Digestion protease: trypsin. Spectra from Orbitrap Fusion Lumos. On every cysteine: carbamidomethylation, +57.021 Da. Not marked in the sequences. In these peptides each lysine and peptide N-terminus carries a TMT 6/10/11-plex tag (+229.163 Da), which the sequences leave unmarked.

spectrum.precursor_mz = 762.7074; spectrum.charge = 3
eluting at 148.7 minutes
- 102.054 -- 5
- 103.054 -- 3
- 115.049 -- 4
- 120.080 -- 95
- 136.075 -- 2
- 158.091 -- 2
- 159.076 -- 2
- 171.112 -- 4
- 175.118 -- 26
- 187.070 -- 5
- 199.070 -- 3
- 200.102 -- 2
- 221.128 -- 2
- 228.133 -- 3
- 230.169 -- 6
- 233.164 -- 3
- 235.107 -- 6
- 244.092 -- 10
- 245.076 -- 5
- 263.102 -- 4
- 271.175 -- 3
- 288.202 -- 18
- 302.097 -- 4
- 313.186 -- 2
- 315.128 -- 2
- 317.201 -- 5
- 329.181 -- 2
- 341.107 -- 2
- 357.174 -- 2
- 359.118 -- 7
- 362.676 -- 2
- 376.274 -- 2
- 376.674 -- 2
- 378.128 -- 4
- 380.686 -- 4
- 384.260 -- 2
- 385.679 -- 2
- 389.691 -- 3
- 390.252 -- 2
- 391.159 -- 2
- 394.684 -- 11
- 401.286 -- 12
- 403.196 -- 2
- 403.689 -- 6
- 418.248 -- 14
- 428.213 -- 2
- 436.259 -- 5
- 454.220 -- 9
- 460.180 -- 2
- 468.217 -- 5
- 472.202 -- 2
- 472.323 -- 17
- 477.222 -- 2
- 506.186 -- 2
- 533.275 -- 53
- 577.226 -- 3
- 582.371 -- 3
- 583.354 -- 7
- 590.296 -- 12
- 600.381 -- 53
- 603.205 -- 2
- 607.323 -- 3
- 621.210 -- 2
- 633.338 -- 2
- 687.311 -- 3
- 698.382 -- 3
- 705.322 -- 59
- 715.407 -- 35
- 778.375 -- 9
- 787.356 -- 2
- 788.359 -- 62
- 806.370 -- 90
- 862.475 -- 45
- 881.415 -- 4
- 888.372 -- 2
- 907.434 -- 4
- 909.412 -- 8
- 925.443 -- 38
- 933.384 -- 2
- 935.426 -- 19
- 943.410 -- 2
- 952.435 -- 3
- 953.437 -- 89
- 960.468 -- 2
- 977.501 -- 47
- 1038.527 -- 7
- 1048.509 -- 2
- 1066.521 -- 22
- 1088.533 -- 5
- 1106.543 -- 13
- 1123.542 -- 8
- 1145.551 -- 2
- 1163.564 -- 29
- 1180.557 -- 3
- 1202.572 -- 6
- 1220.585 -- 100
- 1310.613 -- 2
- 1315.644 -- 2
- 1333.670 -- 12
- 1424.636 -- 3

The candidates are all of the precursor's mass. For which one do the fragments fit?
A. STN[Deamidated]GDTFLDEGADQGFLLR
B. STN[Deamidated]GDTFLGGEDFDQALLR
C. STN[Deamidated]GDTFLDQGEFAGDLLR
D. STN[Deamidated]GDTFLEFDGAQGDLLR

Best fit: B
Matched b and y fragment ions: 14 for A, 23 for B, 14 for C and 13 for D.

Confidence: near certain, 99%
Ions assigned: 1220.585 y11, 120.080 imm(F), 806.370 b6, 953.437 b7, 788.359 b6-H2O, 705.322 b5, 533.275 b3, 600.381 y5, 977.501 y8, 862.475 y7, 925.443 a7, 715.407 y6, 1163.564 y10, 175.118 y1, 1066.521 b8, 935.426 b7-H2O, 288.202 y2, 472.323 y4, 418.248 b2, 1106.543 y9, 1333.670 y12, 590.296 b4, 401.286 y3, 244.092 internal DQ, 778.375 a6, 1123.542 b9, 1038.527 a8, 583.354 y5-NH3, 359.118 internal GGED, 235.107 internal DF-CO, 1202.572 y11-H2O, 230.169 intact tag, 317.201 b1, 1088.533 y9-H2O, 187.070 internal GE, 245.076 internal ED, 102.054 imm(E), 302.097 internal GED, 115.049 internal GG, 171.112 internal LG, 378.128 internal DFD, 263.102 internal DF, 271.175 y2-NH3, 1180.557 b10, 1424.636 b12, 698.382 y6-NH3, 687.311 b5-H2O, 228.133 internal LGG, 315.128 internal DQA, 384.260 y3-NH3, 390.252 a2, 313.186 internal QAL, 391.159 internal FDQ, 357.174 internal LGGE, 200.102 internal QA, 1145.551 y10-H2O, 1048.509 b8-H2O, 960.468 y8-NH3, 159.076 internal GE-CO, 428.213 internal DQAL, 506.186 internal DFDQ, 158.091 y1-NH3